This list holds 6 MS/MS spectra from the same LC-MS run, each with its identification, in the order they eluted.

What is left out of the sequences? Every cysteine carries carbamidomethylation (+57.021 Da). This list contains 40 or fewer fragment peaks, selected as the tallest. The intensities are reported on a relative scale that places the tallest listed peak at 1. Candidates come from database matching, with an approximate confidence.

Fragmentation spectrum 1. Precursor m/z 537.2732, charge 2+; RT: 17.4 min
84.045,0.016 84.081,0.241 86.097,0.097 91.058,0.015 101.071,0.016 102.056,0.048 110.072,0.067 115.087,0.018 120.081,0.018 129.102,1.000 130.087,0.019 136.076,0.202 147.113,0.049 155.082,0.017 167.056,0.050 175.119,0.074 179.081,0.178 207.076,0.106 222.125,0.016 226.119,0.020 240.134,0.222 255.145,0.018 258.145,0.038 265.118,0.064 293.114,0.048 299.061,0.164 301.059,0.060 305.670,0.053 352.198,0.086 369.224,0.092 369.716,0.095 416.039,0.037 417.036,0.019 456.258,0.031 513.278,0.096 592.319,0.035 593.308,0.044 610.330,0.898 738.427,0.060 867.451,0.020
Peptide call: [Carbamyl]-YEKPGSPPR
Estimated confidence: firm
Peak identities:
610.33 y6
84.08 imm(K-NH3)
240.13 int(EK-H2O)
136.08 imm(Y)
179.08 a1
207.08 b1
513.28 y5
369.72 y7^2
369.22 y3
352.20 y3-NH3
175.12 y1
738.43 y7
305.67 y6^2
102.06 imm(E)
593.31 y6-NH3
258.15 int(EK)
592.32 y6-H2O
456.26 y4
255.15 y2-NH3
155.08 int(PG)
84.05 imm(E-H2O)

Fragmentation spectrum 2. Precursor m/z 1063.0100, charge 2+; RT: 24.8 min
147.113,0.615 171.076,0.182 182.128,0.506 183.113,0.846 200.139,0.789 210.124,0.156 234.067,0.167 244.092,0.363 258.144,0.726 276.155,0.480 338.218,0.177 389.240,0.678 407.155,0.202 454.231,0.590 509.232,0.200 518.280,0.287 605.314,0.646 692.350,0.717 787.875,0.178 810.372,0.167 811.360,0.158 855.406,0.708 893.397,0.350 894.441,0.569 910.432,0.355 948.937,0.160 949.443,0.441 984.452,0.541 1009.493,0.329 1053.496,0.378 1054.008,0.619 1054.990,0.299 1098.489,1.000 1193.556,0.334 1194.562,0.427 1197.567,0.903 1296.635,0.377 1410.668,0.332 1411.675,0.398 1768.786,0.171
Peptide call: QVKDNENVVNEYSSELEK as its M+1 isotope
Estimated confidence: good
Peak identities:
1098.49 y9
1197.57 y10
200.14 a2
258.14 y2-H2O
692.35 y6
855.41 y7
389.24 y3
605.31 y5
1054.01 precursor-NH3^2
147.11 y1
454.23 b4-NH3
984.45 y8
276.16 y2
949.44 y16^2 iso1
1411.68 y12 iso1
1053.50 precursor-H2O^2
1296.64 y11
244.09 int(NE)
910.43 b8-NH3
1410.67 y12
1009.49 b9-NH3
518.28 y4
407.16 int(NEY)
338.22 b3-H2O
1768.79 y15
810.37 b7-H2O
948.94 y16^2
811.36 b7-NH3
210.12 b2-H2O

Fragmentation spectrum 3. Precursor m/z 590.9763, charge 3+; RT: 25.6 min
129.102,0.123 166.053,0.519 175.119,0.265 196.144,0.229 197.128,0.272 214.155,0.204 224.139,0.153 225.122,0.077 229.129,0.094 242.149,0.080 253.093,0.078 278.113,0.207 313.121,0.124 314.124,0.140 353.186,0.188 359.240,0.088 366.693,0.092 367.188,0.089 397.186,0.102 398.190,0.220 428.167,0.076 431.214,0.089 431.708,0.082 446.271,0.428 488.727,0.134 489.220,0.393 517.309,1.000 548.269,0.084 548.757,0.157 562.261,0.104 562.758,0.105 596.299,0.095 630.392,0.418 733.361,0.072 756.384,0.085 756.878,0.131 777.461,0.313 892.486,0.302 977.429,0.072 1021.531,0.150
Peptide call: QLQKDHEDFLASLAR
Estimated confidence: firm
Peak identities:
517.31 y5
446.27 y4
630.39 y6
489.22 b8-NH3^2
777.46 y7
892.49 y8
175.12 y1
214.16 a2
353.19 b3-NH3
224.14 b2-H2O
1021.53 y9
488.73 b8-H2O^2
756.88 y13-NH3^2
562.76 b9-NH3^2
562.26 b9-H2O^2
596.30 b5-NH3
229.13 y2-NH3
366.69 b6-H2O^2
431.21 b7-H2O^2
367.19 b6-NH3^2
359.24 y3
756.38 y13-H2O^2
431.71 b7-NH3^2
242.15 b2
253.09 int(DH)
225.12 b2-NH3
977.43 b8-NH3
733.36 b6-NH3

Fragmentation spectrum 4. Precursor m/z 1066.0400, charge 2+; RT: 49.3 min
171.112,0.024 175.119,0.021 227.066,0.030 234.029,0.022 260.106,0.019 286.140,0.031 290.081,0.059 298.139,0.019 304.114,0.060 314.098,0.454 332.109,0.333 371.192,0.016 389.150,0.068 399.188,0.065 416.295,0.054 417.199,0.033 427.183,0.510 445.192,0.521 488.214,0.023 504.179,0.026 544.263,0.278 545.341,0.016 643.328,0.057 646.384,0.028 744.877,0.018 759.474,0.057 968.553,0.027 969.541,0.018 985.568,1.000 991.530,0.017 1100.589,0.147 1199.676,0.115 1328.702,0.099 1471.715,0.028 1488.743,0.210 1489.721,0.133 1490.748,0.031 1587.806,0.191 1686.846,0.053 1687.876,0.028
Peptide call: [Acetyl]-SDSLVVCEVDPELTEKLR
Estimated confidence: good
Peak identities:
985.57 y8
445.19 b4
427.18 b4-H2O
314.10 b3-H2O
332.11 b3
544.26 b5
1488.74 y12
1587.81 y13
1100.59 y9
1199.68 y10
1328.70 y11
389.15 int(VCE)
304.11 a3
290.08 int(CE)
643.33 b6
759.47 y6
416.30 y3
1686.85 y14
417.20 a4
227.07 b2-H2O
646.38 y5
1471.72 y12-NH3
968.55 y8-NH3
504.18 int(CEVD)
488.21 int(VVCE)
175.12 y1
260.11 int(VC)
744.88 y12^2
545.34 y4

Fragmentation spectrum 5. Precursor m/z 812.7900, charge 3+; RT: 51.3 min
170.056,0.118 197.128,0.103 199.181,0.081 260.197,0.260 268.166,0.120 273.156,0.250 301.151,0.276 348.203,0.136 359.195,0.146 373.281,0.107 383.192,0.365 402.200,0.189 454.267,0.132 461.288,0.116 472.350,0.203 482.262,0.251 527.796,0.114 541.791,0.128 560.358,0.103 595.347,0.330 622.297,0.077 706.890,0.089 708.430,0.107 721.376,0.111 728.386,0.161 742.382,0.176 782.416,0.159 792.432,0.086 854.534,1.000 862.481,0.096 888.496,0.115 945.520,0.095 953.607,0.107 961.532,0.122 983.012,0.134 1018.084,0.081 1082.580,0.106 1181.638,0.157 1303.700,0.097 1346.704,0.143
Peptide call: [Carbamyl]-SGLTPLHLVAQEGHVPVADVLIK
Estimated confidence: good
Peak identities:
854.53 y8
383.19 int(PVAD)
595.35 int(PVADVL)
301.15 b3
260.20 y2
482.26 int(PVADV)
273.16 a3
472.35 y4
402.20 b4
742.38 b14^2
1346.70 b13
348.20 int(PLH)
983.01 b19^2
268.17 int(PVA)
170.06 b2-H2O
461.29 int(PLHL)
373.28 y3
953.61 y9
560.36 int(PLHLV)
197.13 int(VP)
862.48 b8
1018.08 y19^2

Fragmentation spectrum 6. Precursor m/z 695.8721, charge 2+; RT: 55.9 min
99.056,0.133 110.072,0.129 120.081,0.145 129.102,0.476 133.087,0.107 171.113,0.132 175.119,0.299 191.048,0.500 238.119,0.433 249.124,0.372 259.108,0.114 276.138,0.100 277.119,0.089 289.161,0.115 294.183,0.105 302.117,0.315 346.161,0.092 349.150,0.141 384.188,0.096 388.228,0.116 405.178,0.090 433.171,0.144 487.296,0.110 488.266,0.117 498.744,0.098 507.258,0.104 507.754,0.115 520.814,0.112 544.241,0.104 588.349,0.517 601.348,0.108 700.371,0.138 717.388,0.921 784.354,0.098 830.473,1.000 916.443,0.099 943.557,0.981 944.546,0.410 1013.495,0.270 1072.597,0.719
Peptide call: [Carbamyl]-M[Oxidation]KELLETVVNR
Estimated confidence: firm
Peak identities:
830.47 y7
943.56 y8
717.39 y6
1072.60 y9
588.35 y5
191.05 b1
302.12 b2-NH3
175.12 y1
388.23 y3
289.16 y2
487.30 y4
544.24 b4-NH3
384.19 b3-CH4SO

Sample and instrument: Organism of origin: Homo sapiens. The sample: material: lung tissue; clinical group: adjacent non-tumor lung; method: label-free LC-MS/MS, Q Exactive, basic reversed-phase fractionation; fraction: bRPLC fraction 11. Protease used: trypsin. The experiment used HCD for fragmentation.